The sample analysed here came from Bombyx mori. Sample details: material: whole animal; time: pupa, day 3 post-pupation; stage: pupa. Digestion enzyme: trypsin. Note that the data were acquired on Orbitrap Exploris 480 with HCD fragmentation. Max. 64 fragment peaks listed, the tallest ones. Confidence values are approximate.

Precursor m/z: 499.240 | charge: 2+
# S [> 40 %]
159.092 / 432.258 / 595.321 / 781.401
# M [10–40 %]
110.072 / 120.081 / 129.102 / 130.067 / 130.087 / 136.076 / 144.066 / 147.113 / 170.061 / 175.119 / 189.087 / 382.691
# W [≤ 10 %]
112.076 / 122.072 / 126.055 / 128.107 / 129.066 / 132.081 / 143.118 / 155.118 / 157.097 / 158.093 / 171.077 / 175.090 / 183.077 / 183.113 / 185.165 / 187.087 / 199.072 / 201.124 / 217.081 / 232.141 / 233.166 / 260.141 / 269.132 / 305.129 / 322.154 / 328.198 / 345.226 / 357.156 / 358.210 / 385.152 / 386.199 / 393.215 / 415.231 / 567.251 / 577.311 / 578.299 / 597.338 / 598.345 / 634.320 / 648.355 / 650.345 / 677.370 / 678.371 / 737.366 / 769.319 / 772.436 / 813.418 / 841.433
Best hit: DTWYSGIR
Probability correct: 99%
Other candidates: nothing close
Formula: C45H64N12O14 | Explained intensity: 58% | Backbone bonds with an ion: 5 of 7 | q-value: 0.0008 | From protein: Uncharacterized protein (A0A8R2GDA7) | Precursor neutral mass: 996.465 Da
Assignments: Y immonium 136.076; y1-NH3 158.093; W immonium 159.092; y1 175.119; a2 189.087; b2-H2O 199.072; b2 217.081; y3-NH3 328.198; y3 345.226; y6-NH3++ 382.691; b3-H2O 385.152; y4-NH3 415.231; y4 432.258; y5-H2O 577.311; y5-NH3 578.299; y5 595.321; y6 781.401